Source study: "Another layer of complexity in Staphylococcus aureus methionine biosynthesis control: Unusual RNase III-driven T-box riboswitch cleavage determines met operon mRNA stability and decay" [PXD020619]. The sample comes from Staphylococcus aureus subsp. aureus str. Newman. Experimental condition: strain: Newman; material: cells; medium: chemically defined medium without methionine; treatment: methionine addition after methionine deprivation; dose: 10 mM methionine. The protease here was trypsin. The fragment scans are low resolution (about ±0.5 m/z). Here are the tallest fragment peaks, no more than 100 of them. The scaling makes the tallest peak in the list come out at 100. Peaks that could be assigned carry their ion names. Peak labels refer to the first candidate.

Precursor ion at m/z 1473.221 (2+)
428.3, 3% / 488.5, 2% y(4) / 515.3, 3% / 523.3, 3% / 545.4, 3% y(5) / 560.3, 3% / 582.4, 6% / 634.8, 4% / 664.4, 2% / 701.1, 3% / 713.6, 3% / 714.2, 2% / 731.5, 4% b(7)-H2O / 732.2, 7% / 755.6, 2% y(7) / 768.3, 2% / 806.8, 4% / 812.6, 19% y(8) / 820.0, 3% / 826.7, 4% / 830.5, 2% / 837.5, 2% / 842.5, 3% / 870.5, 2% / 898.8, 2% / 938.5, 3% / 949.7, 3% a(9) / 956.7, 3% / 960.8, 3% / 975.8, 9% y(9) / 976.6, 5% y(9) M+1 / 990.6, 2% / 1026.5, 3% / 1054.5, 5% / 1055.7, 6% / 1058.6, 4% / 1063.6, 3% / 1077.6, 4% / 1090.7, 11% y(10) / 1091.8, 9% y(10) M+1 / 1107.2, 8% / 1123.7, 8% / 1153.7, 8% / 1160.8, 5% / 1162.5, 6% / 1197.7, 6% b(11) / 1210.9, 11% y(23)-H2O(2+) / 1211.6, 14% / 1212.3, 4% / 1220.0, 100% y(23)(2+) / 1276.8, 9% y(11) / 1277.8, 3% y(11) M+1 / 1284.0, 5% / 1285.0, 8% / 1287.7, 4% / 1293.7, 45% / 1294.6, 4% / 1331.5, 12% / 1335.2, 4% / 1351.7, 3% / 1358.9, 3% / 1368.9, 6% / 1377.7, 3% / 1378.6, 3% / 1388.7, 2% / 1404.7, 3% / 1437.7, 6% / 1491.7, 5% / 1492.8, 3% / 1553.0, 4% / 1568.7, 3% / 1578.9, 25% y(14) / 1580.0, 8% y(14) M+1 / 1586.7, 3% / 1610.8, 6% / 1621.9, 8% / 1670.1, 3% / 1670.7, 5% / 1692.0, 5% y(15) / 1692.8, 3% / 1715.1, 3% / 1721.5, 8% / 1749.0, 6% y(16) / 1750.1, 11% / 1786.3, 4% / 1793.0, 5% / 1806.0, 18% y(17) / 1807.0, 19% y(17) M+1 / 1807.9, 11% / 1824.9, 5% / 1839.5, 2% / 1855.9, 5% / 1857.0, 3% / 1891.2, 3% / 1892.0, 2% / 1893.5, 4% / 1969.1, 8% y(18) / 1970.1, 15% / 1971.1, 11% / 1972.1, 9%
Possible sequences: {"(+57.02)-GFVFPGSDIYGGLSNTWDYGPLGVELK": "70%"}
Observed mass: 2944.427 Da